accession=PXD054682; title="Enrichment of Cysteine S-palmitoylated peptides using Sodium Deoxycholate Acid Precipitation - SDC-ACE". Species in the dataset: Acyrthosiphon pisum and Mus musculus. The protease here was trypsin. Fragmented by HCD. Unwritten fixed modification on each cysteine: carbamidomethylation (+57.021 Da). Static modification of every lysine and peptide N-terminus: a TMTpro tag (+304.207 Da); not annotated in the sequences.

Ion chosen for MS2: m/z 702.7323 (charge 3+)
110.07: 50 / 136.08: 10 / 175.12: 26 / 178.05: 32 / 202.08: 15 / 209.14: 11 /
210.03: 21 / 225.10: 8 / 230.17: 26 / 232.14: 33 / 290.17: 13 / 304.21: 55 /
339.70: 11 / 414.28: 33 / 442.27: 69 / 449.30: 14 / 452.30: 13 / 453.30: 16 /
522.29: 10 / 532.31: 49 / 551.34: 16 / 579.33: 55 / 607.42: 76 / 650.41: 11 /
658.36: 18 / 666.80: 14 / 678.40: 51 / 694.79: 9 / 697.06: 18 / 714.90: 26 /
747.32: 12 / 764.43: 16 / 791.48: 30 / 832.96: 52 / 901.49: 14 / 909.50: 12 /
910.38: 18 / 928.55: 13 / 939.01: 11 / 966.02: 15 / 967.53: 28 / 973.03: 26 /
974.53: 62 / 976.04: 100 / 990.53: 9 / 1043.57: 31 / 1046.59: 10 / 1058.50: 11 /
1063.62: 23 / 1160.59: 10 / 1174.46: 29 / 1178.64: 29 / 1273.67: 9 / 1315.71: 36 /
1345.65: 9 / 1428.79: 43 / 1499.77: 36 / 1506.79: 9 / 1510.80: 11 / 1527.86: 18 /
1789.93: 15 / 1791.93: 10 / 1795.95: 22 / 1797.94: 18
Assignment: HHVLHDQNVDKR
Assignment confidence: very high
Mods: only the fixed ones
Chemical formula: C79[13C]14H150N26[15N]4O25
Calculated monoisotopic mass: 2105.1739 Da
Precursor error: +0.5 ppm
Intensity explained: 58%
Bonds covered: 8 of 11
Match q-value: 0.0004
From protein: 2-oxoglutarate dehydrogenase complex component E1 (Ogdh, Q60597)
Protein positions: 687-698
Taxon: Mus musculus
Fragment matches: 175.12 [y1 +R] | 607.42 [y2 +K] | 304.21 [y2++] | 1063.62 [y6] | 532.31 [y6++] | 1178.64 [y7 +D] | 1315.71 [y8 +H] | 658.36 [y8++] | 1428.79 [y9 +L] | 714.90 [y9++] | 1527.86 [y10 +V] | 764.43 [y10++] | 832.96 [y11++ +H] | 442.27 [b1 +H] | 579.33 [b2 +H] | 290.17 [b2++] | 678.40 [b3 +V] | 339.70 [b3++] | 791.48 [b4 +L] | 928.55 [b5 +H] | 1043.57 [b6 +D] | 522.29 [b6++] | 1499.77 [b10] | 1046.59 [y6-NH3] | 414.28 [a1] | 551.34 [a2] | 650.41 [a3] | 697.06 [parent-NH3+++] | 110.07 [imm(H)]